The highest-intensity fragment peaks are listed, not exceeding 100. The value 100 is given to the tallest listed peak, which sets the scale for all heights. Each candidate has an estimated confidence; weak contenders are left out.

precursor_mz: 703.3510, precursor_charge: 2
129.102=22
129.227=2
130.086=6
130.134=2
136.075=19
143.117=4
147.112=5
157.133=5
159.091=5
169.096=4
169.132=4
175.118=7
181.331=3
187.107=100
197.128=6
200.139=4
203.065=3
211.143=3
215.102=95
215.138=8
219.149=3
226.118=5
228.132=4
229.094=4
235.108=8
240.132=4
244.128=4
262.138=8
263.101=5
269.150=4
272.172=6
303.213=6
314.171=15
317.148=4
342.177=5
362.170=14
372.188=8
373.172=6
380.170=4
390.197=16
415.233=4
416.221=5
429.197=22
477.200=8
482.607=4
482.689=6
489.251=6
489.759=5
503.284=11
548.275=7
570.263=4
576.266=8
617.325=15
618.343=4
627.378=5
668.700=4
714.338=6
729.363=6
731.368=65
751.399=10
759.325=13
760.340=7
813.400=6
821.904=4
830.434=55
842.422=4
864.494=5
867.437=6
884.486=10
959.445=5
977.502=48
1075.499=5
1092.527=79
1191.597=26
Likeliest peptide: DVVDFVNNIQS(fo)K (highly likely, 90%)
Modifications: formylation on S11
Formula: C61H96N16O22
Theoretical neutral mass: 1404.6885 Da
Precursor mass error: -0.8 ppm
Matched intensity: 74%
Cleavages seen: 10 of 11
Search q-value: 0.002
Precursor neutral mass: 1404.687 Da
Order not fixed by the main ion series: D1-V2
Interpreted peaks: 129.102 [y1-H2O], 130.086 [y1-NH3], 147.112 [y1], 187.107 [a2], 200.139 [internal NI-CO], 215.102 [b2], 228.132 [internal NI], 229.094 [internal NN], 235.108 [internal DF-CO], 244.128 [y2-H2O], 262.138 [y2], 263.101 [internal DF], 314.171 [b3], 342.177 [internal NNI], 362.170 [internal VDF], 372.188 [y3-H2O], 373.172 [y3-NH3], 390.197 [y3], 429.197 [b4], 489.251 [y8²⁺], 503.284 [y4], 576.266 [b5], 617.325 [y5], 714.338 [y6-NH3], 731.368 [y6], 813.400 [y7-NH3], 830.434 [y7], 977.502 [y8], 1075.499 [y9-NH3], 1092.527 [y9], 1191.597 [y10]

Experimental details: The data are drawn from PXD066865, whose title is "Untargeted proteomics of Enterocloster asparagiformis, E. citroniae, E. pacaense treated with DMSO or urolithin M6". Conditions of this sample: material: cell lysate; treatment: vehicle (DMSO); time: 4 h. For digestion, trypsin was used. What were the spectra measured on? Orbitrap Fusion.